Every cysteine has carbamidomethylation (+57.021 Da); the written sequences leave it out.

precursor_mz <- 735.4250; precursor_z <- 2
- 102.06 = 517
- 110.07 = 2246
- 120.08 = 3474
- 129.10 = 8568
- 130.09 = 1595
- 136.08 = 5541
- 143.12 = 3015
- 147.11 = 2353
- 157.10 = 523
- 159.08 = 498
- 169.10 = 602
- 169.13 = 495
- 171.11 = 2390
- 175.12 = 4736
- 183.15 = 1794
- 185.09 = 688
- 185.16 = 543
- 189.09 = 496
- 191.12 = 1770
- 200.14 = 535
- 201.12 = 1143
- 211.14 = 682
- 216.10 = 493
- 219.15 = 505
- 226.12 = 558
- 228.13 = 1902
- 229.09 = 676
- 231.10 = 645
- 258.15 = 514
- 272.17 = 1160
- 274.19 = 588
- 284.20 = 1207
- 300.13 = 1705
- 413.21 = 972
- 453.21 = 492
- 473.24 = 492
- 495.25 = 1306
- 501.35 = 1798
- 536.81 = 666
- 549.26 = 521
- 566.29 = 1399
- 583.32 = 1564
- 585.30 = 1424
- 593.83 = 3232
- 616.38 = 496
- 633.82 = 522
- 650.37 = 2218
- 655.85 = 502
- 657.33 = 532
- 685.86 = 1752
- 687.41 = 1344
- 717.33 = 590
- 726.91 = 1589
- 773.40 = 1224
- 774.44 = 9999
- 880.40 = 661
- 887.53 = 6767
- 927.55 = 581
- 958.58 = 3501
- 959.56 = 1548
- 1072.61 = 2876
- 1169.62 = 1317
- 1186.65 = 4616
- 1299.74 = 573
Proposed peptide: GIINNAISADKVVR [99%]
PTMs: none
Formula: C63H112N20O20
Calculated mass: 1468.8362 Da
Error: -0.5 ppm
Share of listed intensity explained: 57%
Cleavages seen: 11 of 13
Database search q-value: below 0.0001
Observed mass: 1468.835 Da
Order taken from the database: G1-I2, K11-V12
Peak annotations:
m/z 175.12: y1
m/z 274.19: y2
m/z 501.35: y4
m/z 616.38: y5
m/z 687.41: y6
m/z 774.44: y7
m/z 887.53: y8
m/z 958.58: y9
m/z 1072.61: y10
m/z 536.81: y10(2+)
m/z 1186.65: y11
m/z 593.83: y11(2+)
m/z 1299.74: y12
m/z 650.37: y12(2+)
m/z 171.11: b2
m/z 284.20: b3
m/z 583.32: b6
m/z 1169.62: y11-17
m/z 495.25: b5-17
m/z 566.29: b6-17
m/z 143.12: a2
m/z 726.91: precursor-17(2+)
m/z 159.08: internal SA
m/z 200.14: internal IN-28
m/z 201.12: internal IS
m/z 228.13: internal IN
m/z 229.09: internal NN
m/z 300.13: internal NNA

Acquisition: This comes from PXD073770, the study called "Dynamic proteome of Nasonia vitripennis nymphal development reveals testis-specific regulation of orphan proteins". Sample species: Nasonia vitripennis. Enzymatic digestion was performed using trypsin. Run on Q Exactive HF.